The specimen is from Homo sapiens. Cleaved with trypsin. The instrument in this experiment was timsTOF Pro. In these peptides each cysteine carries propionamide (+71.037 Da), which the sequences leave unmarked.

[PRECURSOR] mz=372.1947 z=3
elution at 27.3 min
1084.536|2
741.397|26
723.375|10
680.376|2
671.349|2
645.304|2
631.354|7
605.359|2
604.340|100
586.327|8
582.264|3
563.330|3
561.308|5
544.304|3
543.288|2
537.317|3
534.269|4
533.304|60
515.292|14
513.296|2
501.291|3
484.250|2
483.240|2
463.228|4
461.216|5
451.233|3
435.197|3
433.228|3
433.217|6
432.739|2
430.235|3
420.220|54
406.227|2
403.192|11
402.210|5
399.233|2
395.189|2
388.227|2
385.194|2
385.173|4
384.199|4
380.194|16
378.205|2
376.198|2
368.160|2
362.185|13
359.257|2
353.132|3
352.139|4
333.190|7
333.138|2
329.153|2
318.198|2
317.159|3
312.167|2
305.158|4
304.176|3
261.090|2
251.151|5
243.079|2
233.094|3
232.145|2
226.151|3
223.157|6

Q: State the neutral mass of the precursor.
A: The neutral mass is 1113.562 Da, from (m/z − 1.00728) × 3.

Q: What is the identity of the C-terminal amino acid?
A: Arginine (R)

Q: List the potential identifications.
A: MELHALSTGR [firm, 99%]

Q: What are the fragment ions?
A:
232.145  y2
333.190  y3
420.220  y4
533.304  y5
604.340  y6
741.397  y7
261.090  b2
582.264  b5
402.210  y4-18
403.192  y4-17
515.292  y5-18
586.327  y6-18
243.079  b2-18
433.217  b8-18^2+
233.094  a2
223.157  int LH-28
251.151  int LH
362.185  int ELH-18
380.194  int ELH
451.233  int ELHA